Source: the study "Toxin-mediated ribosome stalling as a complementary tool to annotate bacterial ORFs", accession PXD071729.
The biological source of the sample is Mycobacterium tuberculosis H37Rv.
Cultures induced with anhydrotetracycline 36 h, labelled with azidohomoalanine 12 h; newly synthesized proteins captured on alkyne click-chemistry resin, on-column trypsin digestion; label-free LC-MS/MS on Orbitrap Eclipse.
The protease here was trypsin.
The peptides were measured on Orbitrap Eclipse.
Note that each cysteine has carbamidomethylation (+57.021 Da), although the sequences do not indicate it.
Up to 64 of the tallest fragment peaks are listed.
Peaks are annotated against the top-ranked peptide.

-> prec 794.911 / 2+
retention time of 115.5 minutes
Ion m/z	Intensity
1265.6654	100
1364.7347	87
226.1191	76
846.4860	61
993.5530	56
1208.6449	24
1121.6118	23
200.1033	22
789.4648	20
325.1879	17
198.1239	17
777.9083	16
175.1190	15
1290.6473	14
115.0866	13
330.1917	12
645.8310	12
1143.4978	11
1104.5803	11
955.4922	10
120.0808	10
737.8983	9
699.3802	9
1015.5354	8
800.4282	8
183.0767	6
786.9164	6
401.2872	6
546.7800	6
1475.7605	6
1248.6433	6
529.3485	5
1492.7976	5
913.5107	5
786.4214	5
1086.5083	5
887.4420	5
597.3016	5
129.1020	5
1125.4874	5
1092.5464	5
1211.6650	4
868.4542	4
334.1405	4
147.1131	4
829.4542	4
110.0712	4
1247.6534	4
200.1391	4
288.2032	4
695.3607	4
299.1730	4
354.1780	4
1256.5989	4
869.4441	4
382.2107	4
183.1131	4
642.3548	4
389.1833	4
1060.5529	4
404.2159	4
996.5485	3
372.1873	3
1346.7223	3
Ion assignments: y1 (147.1131) | y4 (404.2159) | y8 (868.4542) | y9 (955.4922) | y10 (1092.5464) | y10 2+ (546.7800) | y11 2+ (597.3016) | y12 (1290.6473) | y12 2+ (645.8310) | y13 2+ (695.3607) | b2 (200.1033) | b3 (299.1730) | y1-H2O (129.1020) | b2-NH3 (183.0767) | immonium H (110.0712) | immonium F (120.0808)
Likeliest peptide: AQVPTHSFAFVGAEK
Reliability: 0.90
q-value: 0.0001 | From protein: Phosphoenolpyruvate transferase (fbiA, P9WP81) | Location: 178-192 | Neutral mass: 1587.807 Da | Order taken from the database: A1-Q2, F8-V11, G12-E14